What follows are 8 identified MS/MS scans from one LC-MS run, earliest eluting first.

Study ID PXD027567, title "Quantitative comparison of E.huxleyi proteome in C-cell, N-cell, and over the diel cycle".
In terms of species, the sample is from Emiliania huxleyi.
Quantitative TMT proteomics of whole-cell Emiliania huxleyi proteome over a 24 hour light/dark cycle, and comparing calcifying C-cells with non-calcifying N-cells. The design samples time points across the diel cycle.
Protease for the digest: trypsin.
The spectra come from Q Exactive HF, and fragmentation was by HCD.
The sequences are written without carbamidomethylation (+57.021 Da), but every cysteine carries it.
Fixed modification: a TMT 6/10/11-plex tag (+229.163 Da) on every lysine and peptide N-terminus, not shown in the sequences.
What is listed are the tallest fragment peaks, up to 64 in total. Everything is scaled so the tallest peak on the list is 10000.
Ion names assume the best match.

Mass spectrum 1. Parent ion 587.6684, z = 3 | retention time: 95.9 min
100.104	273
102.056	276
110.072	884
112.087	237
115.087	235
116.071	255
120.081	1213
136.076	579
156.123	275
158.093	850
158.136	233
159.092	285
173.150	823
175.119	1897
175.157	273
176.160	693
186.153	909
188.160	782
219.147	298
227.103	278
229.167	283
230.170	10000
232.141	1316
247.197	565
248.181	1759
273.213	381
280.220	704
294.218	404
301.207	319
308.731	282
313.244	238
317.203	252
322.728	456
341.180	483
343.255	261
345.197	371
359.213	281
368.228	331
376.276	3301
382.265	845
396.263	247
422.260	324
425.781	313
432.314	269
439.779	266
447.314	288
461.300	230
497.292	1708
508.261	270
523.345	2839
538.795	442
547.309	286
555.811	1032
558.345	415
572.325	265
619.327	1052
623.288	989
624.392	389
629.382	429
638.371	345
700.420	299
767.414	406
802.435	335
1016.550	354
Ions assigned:
376.28: y1 +K
523.35: y2 +F
638.37: y3 +D
767.41: y4 +E
294.22: b1²⁺ +K
322.73: b2²⁺ +G
396.26: b3²⁺ +F
439.78: b4²⁺ +S
497.29: b5²⁺ +D
619.33: b7²⁺ +ED
102.06: immonium E
120.08: immonium F
230.17: whole tag
Possible sequences:
1. KGFSDEDFK with an M+1 precursor (0.99)
Modifications: only the fixed ones; Chemical formula: C72[13C]12H129N14[15N]3O23; From protein: EpsinR (EMIHUDRAFT_436167, R1ED50); Precursor neutral mass: 1759.983 Da (M+1 peak)

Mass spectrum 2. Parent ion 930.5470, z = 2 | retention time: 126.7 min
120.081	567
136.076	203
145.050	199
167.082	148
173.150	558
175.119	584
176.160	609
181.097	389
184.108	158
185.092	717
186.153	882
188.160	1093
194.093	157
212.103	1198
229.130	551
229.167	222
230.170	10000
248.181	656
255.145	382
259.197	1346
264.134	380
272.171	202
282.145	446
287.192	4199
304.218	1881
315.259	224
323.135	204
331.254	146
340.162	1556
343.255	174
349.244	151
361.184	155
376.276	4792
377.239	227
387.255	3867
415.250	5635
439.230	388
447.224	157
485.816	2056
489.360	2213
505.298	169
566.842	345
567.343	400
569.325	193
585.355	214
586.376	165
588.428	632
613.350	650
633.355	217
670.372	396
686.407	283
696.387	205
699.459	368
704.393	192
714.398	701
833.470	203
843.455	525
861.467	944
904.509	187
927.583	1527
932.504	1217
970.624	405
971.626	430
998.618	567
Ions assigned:
376.28: y1 +K
489.36: y2 +I
588.43: y3 +V
927.58: y6 +PNQ
998.62: y7 +A
287.19: b1 +G
415.25: b2 +Q
613.35: b4 +PT
714.40: b5 +T
861.47: b6 +F
932.50: b7 +A
699.46: y4-NH3
696.39: b5-H2O
843.46: b6-H2O
259.20: a1
387.26: a2
585.36: a4
686.41: a5
833.47: a6
904.51: a7
184.11: int PN-CO
212.10: int PN
340.16: int PNQ
439.23: int PNQV
447.22: int PTTF
120.08: immonium F
230.17: whole tag
Possible sequences:
1. GQPTTFAPNQVIK with an M+1 precursor (0.99)
Modifications: only the fixed ones; Chemical formula: C79[13C]8H141N19[15N]2O23; From protein: peptidylprolyl isomerase (EMIHUDRAFT_435425, R1ENV3); Precursor neutral mass: 1859.079 Da (M+1 peak)

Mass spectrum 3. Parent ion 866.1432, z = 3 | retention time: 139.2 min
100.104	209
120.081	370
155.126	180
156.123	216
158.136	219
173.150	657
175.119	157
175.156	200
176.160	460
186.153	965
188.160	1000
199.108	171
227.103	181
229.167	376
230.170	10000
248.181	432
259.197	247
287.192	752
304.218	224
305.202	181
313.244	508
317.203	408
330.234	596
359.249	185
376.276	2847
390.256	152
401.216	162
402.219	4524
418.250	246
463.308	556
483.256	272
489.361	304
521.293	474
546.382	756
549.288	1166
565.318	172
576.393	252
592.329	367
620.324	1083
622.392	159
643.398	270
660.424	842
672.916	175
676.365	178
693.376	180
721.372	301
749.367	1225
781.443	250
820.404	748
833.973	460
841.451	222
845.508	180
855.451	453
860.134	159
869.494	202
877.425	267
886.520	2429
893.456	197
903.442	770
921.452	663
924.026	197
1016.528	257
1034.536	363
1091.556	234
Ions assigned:
376.28: y1 +K
489.36: y2 +L
546.38: y3 +G
660.42: y4 +N
886.52: y6 +PE
622.39: y7²⁺ +K
672.92: y8²⁺ +T
781.44: y10²⁺ +GC
924.03: y13²⁺ +ATI
287.19: b1 +G
402.22: b2 +D
549.29: b3 +F
620.32: b4 +A
749.37: b5 +E
820.40: b6 +A
921.45: b7 +T
1034.54: b8 +I
1091.56: b9 +G
855.45: b12²⁺ +CTK
359.25: y1-NH3
643.40: y4-NH3
869.49: y6-NH3
903.44: b7-H2O
1016.53: b8-H2O
259.20: a1
521.29: a3
592.33: a4
721.37: a5
893.46: a7
860.13: parent-NH3³⁺
199.11: int PE-CO
227.10: int PE
676.37: int GCTK
120.08: immonium F
230.17: whole tag
Possible sequences:
1. GDFAEATIGCTKPENGLK with an M+1 precursor (0.99)
Modifications: only the fixed ones; Chemical formula: C105[13C]12H190N25[15N]3O35S; Precursor neutral mass: 2595.408 Da (M+1 peak)

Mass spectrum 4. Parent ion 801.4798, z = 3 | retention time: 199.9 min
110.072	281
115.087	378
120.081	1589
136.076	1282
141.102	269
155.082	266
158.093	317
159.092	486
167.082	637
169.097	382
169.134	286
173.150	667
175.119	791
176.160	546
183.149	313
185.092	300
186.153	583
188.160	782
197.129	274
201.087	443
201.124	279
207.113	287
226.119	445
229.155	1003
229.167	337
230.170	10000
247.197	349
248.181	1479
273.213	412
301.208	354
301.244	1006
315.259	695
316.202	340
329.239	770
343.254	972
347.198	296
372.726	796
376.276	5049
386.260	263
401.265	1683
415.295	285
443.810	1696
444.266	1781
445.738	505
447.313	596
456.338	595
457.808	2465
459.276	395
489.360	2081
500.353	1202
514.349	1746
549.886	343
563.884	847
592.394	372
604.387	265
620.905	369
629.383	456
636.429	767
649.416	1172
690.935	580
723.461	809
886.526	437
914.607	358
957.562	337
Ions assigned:
376.28: y1 +K
489.36: y2 +L
636.43: y3 +F
723.46: y4 +S
886.53: y5 +Y
957.56: y6 +A
329.24: b1 +V
444.27: b2 +D
401.27: b3²⁺ +K
914.61: b4 +L
457.81: b4²⁺
514.35: b5²⁺ +I
563.88: b6²⁺ +V
592.39: b7²⁺ +G
620.91: b8²⁺ +G
649.42: b9²⁺ +G
301.24: a1
120.08: immonium F
136.08: immonium Y
230.17: whole tag
Possible sequences:
1. VDKLIVGGGM(ox)AYSFLK with an M+1 precursor (0.99)
Modifications: oxidation on M10; Chemical formula: C103[13C]12H188N21[15N]3O28S; Precursor neutral mass: 2401.418 Da (M+1 peak)

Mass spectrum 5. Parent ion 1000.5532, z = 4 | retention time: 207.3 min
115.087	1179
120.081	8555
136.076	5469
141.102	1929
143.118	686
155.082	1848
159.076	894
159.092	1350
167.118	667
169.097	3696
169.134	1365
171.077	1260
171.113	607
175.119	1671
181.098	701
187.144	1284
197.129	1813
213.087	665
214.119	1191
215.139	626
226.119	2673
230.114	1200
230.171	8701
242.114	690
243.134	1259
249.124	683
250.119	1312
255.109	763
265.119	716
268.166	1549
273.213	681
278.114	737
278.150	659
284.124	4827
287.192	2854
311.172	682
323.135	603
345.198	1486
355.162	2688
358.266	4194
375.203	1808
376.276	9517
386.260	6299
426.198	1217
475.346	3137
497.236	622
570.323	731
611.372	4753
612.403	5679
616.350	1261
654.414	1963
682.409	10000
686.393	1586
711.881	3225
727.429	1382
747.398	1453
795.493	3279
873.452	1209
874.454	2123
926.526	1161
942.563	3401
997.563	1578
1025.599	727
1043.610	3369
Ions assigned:
376.28: y1 +K
475.35: y2 +V
612.40: y3 +H
727.43: y4 +D
926.53: y6 +AQ
997.56: y7 +A
570.32: y9²⁺ +AA
711.88: y12²⁺ +PAD
747.40: y13²⁺ +A
287.19: b1 +G
386.26: b2 +V
611.37: b5 +PAG
682.41: b6 +A
795.49: b7 +I
942.56: b8 +F
1043.61: b9 +T
1025.60: b9-H2O
358.27: a2
654.41: a6
141.10: int PA-CO
143.12: int AV-CO
159.08: int SA
169.10: int PA
169.13: int VP-CO
171.11: int AV
187.14: int TI-CO
197.13: int VP
214.12: int AAA
215.14: int TI
226.12: int PAG
230.11: int GAT
249.12: int FT
268.17: int VPA
284.12: int PAD
355.16: int APAD
426.20: int PADAA
497.24: int PADAAA
120.08: immonium F
230.17: whole tag
Possible sequences:
1. GVPAGAIFTPPPTINAGATLTSAAVAPADAAAAQDHVK with an M+1 precursor (0.90)
Modifications: only the fixed ones; Chemical formula: C173[13C]8H291N45[15N]2O54; From protein: 2-oxoglutarate dehydrogenase, mitochondrial (EMIHUDRAFT_125355, R1D1C8); Precursor neutral mass: 3998.184 Da (M+1 peak)

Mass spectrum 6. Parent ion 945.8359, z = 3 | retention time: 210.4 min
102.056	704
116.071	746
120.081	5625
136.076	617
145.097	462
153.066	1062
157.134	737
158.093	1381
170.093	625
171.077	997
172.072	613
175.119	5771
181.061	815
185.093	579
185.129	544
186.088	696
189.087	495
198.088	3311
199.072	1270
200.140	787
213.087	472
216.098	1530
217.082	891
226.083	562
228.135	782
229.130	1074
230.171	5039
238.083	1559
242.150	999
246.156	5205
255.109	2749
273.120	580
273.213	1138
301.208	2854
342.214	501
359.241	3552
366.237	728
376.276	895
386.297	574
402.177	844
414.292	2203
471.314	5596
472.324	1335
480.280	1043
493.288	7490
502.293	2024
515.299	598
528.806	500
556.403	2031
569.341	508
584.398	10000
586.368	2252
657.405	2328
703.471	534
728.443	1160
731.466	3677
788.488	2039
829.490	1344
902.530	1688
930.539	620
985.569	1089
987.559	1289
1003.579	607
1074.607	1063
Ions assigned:
175.12: y1 +R
246.16: y2 +A
359.24: y3 +L
472.32: y4 +L
586.37: y5 +N
657.41: y6 +A
728.44: y7 +A
829.49: y8 +T
930.54: y9 +T
987.56: y10 +G
301.21: b1 +A
414.29: b2 +L
471.31: b3 +G
584.40: b4 +L
731.47: b5 +F
788.49: b6 +G
902.53: b7 +N
1003.58: b8 +T
1074.61: b9 +A
158.09: y1-NH3
229.13: y2-NH3
342.21: y3-NH3
569.34: y5-NH3
985.57: b8-H2O
273.21: a1
386.30: a2
556.40: a4
703.47: a5
157.13: int AL-CO
172.07: int GN
185.13: int AL
186.09: int AN
189.09: int SE-CO
198.09: int NT-H2O
199.07: int SE-H2O
200.14: int NL-CO
216.10: int NT
217.08: int SE
228.14: int NL
242.15: int LQ
255.11: int GNT-H2O
273.12: int GNT
102.06: immonium E
120.08: immonium F
230.17: whole tag
Possible sequences:
1. ALGLFGNTALQSENDSGTTAANLLAR with an M+1 precursor (0.99)
Modifications: only the fixed ones; Chemical formula: C118[13C]4H201N34[15N]O42; From protein: Phospholipase B-like (EHUX00137_LOCUS28662, A0A7S3SXJ2); Precursor neutral mass: 2834.486 Da (M+1 peak)

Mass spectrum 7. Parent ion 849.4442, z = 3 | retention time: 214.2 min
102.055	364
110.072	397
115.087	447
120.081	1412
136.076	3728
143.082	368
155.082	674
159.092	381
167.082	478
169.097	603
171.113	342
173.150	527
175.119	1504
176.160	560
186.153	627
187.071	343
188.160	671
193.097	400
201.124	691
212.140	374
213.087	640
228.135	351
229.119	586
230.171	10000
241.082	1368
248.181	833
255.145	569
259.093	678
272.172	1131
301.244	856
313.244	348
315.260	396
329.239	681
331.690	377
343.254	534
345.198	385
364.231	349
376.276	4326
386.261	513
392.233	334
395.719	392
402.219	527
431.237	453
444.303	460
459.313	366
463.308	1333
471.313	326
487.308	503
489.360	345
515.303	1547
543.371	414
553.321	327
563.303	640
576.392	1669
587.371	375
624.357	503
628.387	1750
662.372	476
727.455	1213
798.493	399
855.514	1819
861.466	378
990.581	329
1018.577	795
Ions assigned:
175.12: y1 +R
272.17: y2 +P
392.23: y8²⁺
329.24: b1 +V
386.26: b2 +G
515.30: b3 +E
628.39: b4 +L
727.46: b5 +V
798.49: b6 +A
855.51: b7 +G
1018.58: b8 +Y
255.15: y2-NH3
553.32: y5-NH3
624.36: y6-NH3
301.24: a1
487.31: a3
990.58: a8
228.14: int VAG
102.06: immonium E
136.08: immonium Y
230.17: whole tag
Possible sequences:
1. VGELVAGYVEEEEEAAAAARPR with an M+1 precursor (0.99)
Modifications: only the fixed ones; Chemical formula: C107[13C]4H178N29[15N]O38; Precursor neutral mass: 2545.311 Da (M+1 peak)

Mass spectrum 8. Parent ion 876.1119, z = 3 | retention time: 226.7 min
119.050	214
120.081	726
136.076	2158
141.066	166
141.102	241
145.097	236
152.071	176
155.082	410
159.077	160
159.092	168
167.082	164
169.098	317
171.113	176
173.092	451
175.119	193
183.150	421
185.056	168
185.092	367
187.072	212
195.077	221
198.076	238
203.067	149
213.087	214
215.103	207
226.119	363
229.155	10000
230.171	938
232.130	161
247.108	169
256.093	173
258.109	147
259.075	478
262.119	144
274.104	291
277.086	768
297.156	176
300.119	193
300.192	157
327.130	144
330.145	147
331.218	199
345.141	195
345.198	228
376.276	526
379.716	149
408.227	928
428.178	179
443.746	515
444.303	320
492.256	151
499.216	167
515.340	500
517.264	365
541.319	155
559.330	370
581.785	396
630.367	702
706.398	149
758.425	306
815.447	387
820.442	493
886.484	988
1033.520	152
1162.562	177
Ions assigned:
229.16: y2 +PL
300.19: y3 +A
331.22: b1 +T
444.30: b2 +L
515.34: b3 +A
630.37: b4 +D
758.43: b5 +Q
815.45: b6 +G
886.48: b7 +A
1033.52: b8 +M(ox)
1162.56: b9 +E
141.07: int AS-H2O
141.10: int AP-CO
145.10: int AT-CO
155.08: int AT-H2O
159.08: int AS
169.10: int AP
171.11: int VA
173.09: int AT
185.06: int SD-H2O
187.07: int AD
203.07: int SD
256.09: int ASD-H2O
258.11: int DAA
259.08: int M(ox)E-H2O
274.10: int ASD
277.09: int M(ox)E
345.14: int ASDA
136.08: immonium Y
230.17: whole tag
Possible sequences:
1. TLADQGAM(ox)EYTTIVAATASDAAPL (0.90)
Modifications: oxidation on M8; Chemical formula: C110[13C]4H185N26[15N]O41S; Error: +3.5 ppm; Precursor neutral mass: 2625.314 Da